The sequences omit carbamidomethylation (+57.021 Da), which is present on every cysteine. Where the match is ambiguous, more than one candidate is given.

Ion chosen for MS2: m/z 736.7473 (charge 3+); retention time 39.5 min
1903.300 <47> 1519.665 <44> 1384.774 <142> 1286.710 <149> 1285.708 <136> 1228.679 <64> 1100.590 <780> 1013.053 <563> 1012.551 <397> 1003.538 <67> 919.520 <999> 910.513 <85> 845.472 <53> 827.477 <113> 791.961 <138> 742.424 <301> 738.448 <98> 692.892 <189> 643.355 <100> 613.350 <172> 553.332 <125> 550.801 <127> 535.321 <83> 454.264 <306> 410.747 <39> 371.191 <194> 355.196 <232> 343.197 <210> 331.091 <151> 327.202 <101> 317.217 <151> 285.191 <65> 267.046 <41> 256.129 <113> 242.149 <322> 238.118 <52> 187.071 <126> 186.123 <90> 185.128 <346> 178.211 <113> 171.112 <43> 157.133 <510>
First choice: ALGEPSAVVVGKPGTAAGLTDGLK
Certainty: 99%
Other candidates: n/a
Modified residues: none
Calculated mass: 2207.2161 Da
Error: +1.8 ppm
Matched intensity: 89%
Cleavages seen: 13 of 23
Order not fixed by the main ion series: A1-L2, P5-S6, G14-T15, A16-D21, G22-K24
Peak annotations: 919.520 -> y_20^2+, 1100.590 -> y_12, 1013.053 -> y_22^2+ isotope, 157.133 -> a_2, 1012.551 -> y_22^2+, 185.128 -> b_2, 242.149 -> b_3, 454.264 -> int(PSAVV), 742.424 -> y_16^2+, 355.196 -> int(PSAV), 343.197 -> y_7-18^2+, 371.191 -> b_4, 692.892 -> y_15^2+, 317.217 -> y_3, 1286.710 -> y_14 isotope, 1384.774 -> y_15, 791.961 -> y_17^2+, 1285.708 -> y_14, 550.801 -> y_12^2+, 187.071 -> int(GE), 553.332 -> int(PSAVVV), 256.129 -> int(PSA), 827.477 -> y_18^2+, 643.355 -> y_14^2+, 186.123 -> int(GK), 910.513 -> y_20-18^2+, 1003.538 -> y_11, 285.191 -> int(VGK), 1228.679 -> y_13, 845.472 -> y_9, 238.118 -> int(PSA-18), 171.112 -> int(LG)

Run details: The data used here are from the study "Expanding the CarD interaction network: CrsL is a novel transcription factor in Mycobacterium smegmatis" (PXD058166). Biological source: Mycolicibacterium smegmatis. Sample details: material: cells; genotype: wild type (untagged); time: stationary phase (24 h); medium: Middlebrook 7H9 with 0.2% glycerol and 0.05% Tween 80; extract: anti-FLAG immunoprecipitation eluate. Protein cleavage by trypsin. Acquisition details: instrument Orbitrap Fusion Lumos, fragmentation HCD.